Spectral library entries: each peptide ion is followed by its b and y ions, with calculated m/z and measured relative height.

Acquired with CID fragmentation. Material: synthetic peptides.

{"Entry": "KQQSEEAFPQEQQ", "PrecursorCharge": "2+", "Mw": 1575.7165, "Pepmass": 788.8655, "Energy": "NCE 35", "msms": [[257.161,1,"b2"],[275.135,1,"y2"],[385.219,1,"b3"],[404.178,1,"y3"],[472.251,1,"b4"],[523.251,1,"b9^2+"],[532.236,1,"y4"],[587.280,1,"b10^2+"],[601.294,3,"b5"],[629.289,88,"y5"],[651.802,1,"b11^2+"],[715.831,9,"b12^2+"],[730.337,5,"b6"],[776.357,14,"y6"],[801.374,12,"b7"],[847.394,4,"y7"],[948.442,100,"b8"],[976.437,3,"y8"],[1045.495,1,"b9"],[1105.480,1,"y9"],[1173.553,4,"b10"],[1192.512,1,"y10"],[1302.596,6,"b11"],[1320.570,1,"y11"],[1430.655,2,"b12"],[1448.629,1,"y12"]]}

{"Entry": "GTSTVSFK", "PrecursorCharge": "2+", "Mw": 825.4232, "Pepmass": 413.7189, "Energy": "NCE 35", "msms": [[147.113,18,"y1"],[159.076,1,"b2"],[246.108,13,"b3"],[294.181,7,"y2"],[334.684,1,"y6^2+"],[347.156,100,"b4"],[385.208,7,"y7^2+"],[446.225,1,"b5"],[480.282,1,"y4"],[533.257,2,"b6"],[581.329,25,"y5"],[668.361,1,"y6"],[680.325,30,"b7"],[769.409,1,"y7"]]}

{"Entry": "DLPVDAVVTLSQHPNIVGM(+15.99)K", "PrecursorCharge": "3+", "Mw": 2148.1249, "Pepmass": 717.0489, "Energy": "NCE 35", "msms": [[229.118,2,"b2"],[282.165,1,"y5^2+"],[294.148,1,"y2"],[326.171,1,"b3"],[339.186,1,"y6^2+"],[351.170,1,"y3"],[387.713,1,"y7^2+"],[425.239,1,"b4"],[450.238,1,"y4"],[456.242,1,"y8^2+"],[540.266,1,"b5"],[563.322,1,"y5"],[563.787,9,"y10^2+"],[611.304,3,"b6"],[620.329,4,"y11^2+"],[670.853,7,"y12^2+"],[677.365,1,"y6"],[688.364,3,"b13^2+"],[710.372,1,"b7"],[720.387,1,"y13^2+"],[736.891,1,"b14^2+"],[769.922,10,"y14^2+"],[774.418,2,"y7"],[793.912,1,"b15^2+"],[805.440,2,"y15^2+"],[809.440,3,"b8"],[850.454,1,"b16^2+"],[862.954,14,"y16^2+"],[910.488,2,"b9"],[911.477,1,"y8"],[912.488,7,"y17^2+"],[928.499,1,"b18^2+"],[961.014,100,"y18^2+"],[1002.017,2,"b19^2+"],[1017.556,1,"y19^2+"],[1023.572,2,"b10"],[1110.604,1,"b11"],[1126.567,1,"y10"],[1238.663,1,"b12"],[1340.699,1,"y12"],[1439.767,1,"y13"]]}